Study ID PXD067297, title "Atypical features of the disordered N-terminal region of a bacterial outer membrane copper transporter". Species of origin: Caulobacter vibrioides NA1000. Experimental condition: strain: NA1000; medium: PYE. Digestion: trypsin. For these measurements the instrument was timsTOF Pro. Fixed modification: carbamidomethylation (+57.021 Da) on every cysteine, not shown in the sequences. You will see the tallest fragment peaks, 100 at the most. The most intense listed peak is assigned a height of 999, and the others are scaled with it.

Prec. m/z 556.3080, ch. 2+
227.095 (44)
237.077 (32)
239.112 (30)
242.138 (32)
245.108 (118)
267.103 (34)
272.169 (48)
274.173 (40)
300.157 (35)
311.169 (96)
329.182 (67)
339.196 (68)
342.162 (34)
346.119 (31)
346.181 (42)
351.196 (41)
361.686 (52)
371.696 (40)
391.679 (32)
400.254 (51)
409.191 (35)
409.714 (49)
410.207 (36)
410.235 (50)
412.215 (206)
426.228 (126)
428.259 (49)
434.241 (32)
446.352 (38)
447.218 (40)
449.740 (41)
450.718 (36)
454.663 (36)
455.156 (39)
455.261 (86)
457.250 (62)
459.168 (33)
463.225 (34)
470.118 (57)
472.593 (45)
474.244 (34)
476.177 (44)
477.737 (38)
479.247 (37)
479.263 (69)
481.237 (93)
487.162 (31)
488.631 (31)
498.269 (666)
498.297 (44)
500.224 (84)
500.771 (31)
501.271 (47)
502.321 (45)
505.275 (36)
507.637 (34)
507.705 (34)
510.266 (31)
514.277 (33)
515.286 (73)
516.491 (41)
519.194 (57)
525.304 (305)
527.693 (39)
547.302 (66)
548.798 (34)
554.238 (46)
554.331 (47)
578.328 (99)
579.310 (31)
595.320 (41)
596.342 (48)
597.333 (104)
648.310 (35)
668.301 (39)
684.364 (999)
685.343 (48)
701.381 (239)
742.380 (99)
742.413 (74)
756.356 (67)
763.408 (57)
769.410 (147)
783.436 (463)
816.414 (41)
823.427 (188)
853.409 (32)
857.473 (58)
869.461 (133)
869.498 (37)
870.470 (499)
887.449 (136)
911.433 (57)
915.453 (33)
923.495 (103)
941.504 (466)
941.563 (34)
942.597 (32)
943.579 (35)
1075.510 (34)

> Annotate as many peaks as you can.
272.169 y2 +PR | 498.269 y4 +PE | 597.333 y5 +V | 684.364 y6 +S | 783.436 y7 +V | 870.470 y8 +S | 941.504 y9 +A | 329.182 b4 | 428.259 b5 +V | 515.286 b6 +S | 481.237 y4-NH3 | 923.495 y9-H2O | 311.169 b4-H2O | 410.235 b5-H2O | 596.342 b7-H2O | 400.254 a5 | 547.302 prec-H2O^2+

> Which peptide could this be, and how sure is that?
{"AVASVSVPEPR": 0.99}

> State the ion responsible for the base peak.
The peak at m/z 684.364 is assigned to y6, which represents the last 6 residues (SVPEPR), charge 1+.

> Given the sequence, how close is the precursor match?
The calculated value is m/z 556.3089, and the resulting error is -1.7 ppm.

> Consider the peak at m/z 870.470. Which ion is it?
You are looking at y8 at m/z 870.470, which corresponds to the last 8 residues (SVSVPEPR), charge 1+.